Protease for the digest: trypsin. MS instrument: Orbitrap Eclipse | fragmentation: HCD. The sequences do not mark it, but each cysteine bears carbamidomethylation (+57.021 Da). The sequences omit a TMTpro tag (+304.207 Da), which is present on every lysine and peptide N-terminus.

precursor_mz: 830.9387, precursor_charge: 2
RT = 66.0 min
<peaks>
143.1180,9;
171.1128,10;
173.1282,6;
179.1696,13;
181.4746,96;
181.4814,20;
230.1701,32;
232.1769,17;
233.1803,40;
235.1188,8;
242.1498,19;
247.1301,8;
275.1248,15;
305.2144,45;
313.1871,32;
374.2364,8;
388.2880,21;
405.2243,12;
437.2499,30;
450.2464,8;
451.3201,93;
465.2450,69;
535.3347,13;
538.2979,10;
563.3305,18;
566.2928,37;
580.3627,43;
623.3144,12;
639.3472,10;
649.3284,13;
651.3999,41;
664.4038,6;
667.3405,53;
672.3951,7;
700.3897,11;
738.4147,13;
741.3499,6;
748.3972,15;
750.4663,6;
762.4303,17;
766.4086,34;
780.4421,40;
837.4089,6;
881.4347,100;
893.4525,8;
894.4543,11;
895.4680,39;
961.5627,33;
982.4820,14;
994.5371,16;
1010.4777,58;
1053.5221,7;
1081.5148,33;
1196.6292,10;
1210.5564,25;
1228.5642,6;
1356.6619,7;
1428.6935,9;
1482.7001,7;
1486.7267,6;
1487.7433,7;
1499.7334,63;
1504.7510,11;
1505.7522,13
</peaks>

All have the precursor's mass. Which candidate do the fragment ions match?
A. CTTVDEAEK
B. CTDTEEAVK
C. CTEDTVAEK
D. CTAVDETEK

Option A. Matching the b and y ions to the spectrum gives 15 for A, 6 for B, 10 for C and 7 for D.

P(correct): 0.99
Fragment matches: tag ion at 305.21, a1 at 437.25, y1 at 451.32, b1 at 465.25, a2 at 538.30, y2-NH3 at 563.33, b2 at 566.29, y2 at 580.36, a3 at 639.35, b3-H2O at 649.33, y3 at 651.40, b3 at 667.34, a4 at 738.41, b4-H2O at 748.40, y4-H2O at 762.43, b4 at 766.41, y4 at 780.44, b5 at 881.43, y5 at 895.47, a6 at 982.48, y6 at 994.54, b6 at 1010.48, a7 at 1053.52, b7 at 1081.51, y8 at 1196.63, b8 at 1210.56